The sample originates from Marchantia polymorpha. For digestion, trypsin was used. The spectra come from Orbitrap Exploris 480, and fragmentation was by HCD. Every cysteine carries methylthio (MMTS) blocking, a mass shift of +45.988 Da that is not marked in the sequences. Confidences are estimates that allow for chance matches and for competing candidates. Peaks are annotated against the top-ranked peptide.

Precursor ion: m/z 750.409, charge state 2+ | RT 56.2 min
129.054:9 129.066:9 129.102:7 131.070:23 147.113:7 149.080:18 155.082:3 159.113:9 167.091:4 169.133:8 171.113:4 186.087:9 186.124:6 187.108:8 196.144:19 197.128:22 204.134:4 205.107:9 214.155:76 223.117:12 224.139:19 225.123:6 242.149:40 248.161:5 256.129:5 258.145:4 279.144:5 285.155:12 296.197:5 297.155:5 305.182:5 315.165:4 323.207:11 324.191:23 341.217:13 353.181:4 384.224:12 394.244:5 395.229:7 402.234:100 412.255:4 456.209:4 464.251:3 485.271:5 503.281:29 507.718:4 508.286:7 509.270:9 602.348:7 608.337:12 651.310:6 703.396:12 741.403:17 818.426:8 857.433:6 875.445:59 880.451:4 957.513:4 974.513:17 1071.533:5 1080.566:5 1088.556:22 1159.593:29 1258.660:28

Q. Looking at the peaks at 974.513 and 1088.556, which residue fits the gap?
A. The gap equals 114.043 and corresponds to asparagine (N), which has a residue mass of 114.043.

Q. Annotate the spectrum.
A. 147.113 = y1 | 248.161 = y2 | 305.182 = y3 | 402.234 = y4 | 503.281 = y5 | 602.348 = y6 | 703.396 = y7 | 818.426 = y8 | 875.445 = y9 | 974.513 = y10 | 1088.556 = y11 | 1159.593 = y12 | 1258.660 = y13 | 242.149 = b2 | 341.217 = b3 | 412.255 = b4 | 129.102 = y1-H2O | 384.224 = y4-H2O | 485.271 = y5-H2O | 857.433 = y9-H2O | 1071.533 = y11-NH3 | 224.139 = b2-H2O | 225.123 = b2-NH3 | 323.207 = b3-H2O | 324.191 = b3-NH3 | 394.244 = b4-H2O | 395.229 = b4-NH3 | 508.286 = b5-H2O | 509.270 = b5-NH3 | 608.337 = b6-NH3 | 880.451 = b9-H2O | 1080.566 = b11-H2O | 214.155 = a2 | 741.403 = precursor-H2O(2+) | 155.082 = internal PG | 171.113 = internal VA | 186.087 = internal AN | 256.129 = internal TPG | 285.155 = internal VAN

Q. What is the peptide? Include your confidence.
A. QIVANVGDTVTPGTK
Reliability: secure, 99%

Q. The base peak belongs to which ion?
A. The ion y4 gives the peak at m/z 402.234; it corresponds to the last 4 residues (PGTK), charge 1+.